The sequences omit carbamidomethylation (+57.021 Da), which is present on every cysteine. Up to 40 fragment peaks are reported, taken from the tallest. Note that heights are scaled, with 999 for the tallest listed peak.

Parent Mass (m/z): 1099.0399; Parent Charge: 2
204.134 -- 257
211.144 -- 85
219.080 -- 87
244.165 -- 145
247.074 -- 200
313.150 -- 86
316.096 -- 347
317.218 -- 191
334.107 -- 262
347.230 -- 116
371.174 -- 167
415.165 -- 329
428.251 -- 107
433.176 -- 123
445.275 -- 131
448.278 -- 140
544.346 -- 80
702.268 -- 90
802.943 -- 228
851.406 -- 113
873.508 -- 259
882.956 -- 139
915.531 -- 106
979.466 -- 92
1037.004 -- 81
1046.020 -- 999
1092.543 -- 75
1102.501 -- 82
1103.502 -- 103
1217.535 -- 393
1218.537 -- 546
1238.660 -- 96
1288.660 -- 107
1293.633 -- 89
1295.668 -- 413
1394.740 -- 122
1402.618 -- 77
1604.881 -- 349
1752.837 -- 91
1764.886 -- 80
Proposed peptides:
1. DMSVCPLVGGHEGAGSVVQIGK | firm
Formula: C92H153N27O31S2
Theoretical neutral mass: 2196.0667 Da
Matched intensity: 50%
Bond coverage: 12 of 21
Protein: Alcohol dehydrogenase 1 (adh-1, Q17334)
Protein's organism: Caenorhabditis elegans
Residues whose order the peaks leave open: D1-M2, P6-L7, G10-E12, G13-V17, G21-K22
Annotated peaks:
204.13 → y2
211.14 → int. PL
219.08 → a2
247.07 → b2
316.10 → b3-18
317.22 → y3
334.11 → b3
371.17 → int. CPL
415.17 → b4-18
428.25 → y4-17
433.18 → b4
445.28 → y4
544.35 → y5
802.94 → y17(2+)
882.96 → y18(2+)
915.53 → y10
1238.66 → y13
1295.67 → y14
1394.74 → y15
1604.88 → y17

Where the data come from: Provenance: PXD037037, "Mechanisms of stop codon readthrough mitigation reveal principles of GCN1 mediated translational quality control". The study covers Caenorhabditis elegans and Homo sapiens. For digestion, trypsin was used. The mass spectrometer used was Q Exactive HF, with HCD as the fragmentation method.